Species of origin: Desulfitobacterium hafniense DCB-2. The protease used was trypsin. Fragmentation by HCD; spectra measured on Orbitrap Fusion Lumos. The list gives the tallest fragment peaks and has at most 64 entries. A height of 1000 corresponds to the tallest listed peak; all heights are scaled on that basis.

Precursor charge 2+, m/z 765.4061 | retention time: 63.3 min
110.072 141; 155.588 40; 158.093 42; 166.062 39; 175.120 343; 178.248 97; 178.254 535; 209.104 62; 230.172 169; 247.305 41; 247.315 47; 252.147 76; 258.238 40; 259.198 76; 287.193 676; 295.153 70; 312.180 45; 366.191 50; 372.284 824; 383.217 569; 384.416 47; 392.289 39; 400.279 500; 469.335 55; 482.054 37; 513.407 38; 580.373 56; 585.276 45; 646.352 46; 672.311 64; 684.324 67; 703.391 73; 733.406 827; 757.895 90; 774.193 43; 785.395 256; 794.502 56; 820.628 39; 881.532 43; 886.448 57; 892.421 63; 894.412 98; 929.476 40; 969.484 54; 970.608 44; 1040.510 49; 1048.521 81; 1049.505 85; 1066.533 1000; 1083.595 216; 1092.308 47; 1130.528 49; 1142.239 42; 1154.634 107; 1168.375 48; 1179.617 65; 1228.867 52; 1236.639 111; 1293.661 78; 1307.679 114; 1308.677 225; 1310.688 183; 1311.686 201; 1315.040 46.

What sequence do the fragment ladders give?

Since the precursor at m/z 765.4061 has charge 2+, its neutral mass is 1528.798 Da.

y series read C-terminus first; origin at water plus a proton (19.018):
y1 175.120: +156.102 = R
y2 312.180: +137.060 = H
y3 383.217: +71.037 = A
y5 585.276: +202.059 = maybe A + M, or D + S; order not shown
y6 672.311: +87.035 = S
y7 785.395: +113.084 = L/I
y8 886.448: +101.053 = T
y10 1130.528: +244.080 = maybe D + E, or M(+15.99) + P; order not shown
Remaining mass between the last y ion and MH+: 399.28 = maybe A + V, or G + L/I, after taking off the terminal +229.16; order not shown

b series, read from the N-terminus, beginning at a proton (1.007):
b1 287.193: +286.186 = G with the terminal +229.16
b2 400.279: +113.086 = L/I

Reading, N- to C-terminus: [TMT6plex]-GL{244.080}TLS{202.059}AHR (unresolved stretches are given as masses). Each L may be isoleucine.

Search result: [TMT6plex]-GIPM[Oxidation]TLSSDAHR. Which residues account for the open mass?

PM[Oxidation] weighs 244.088, for the gap of 244.080.
SD weighs 202.059, for the gap of 202.059.
Total: 1528.787 Da calculated, 1528.798 Da from the precursor.

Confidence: secure, 99%
Fragment ions:
175.120  y1
312.180  y2
383.217  y3
585.276  y5
672.311  y6
785.395  y7
886.448  y8
1130.528  y10
287.193  b1
400.279  b2
158.093  y1-NH3
295.153  y2-NH3
366.191  y3-NH3
969.484  y9-CH4SO
1066.533  y10-CH4SO
1179.617  y11-CH4SO
580.373  b4-CH4SO
794.502  b6-CH4SO
881.532  b7-CH4SO
1083.595  b9-CH4SO
1154.634  b10-CH4SO
259.198  a1
372.284  a2
469.335  a3
733.406  parent-CH4SO++
209.104  internal AH
110.072  Imm-H
230.172  intact tag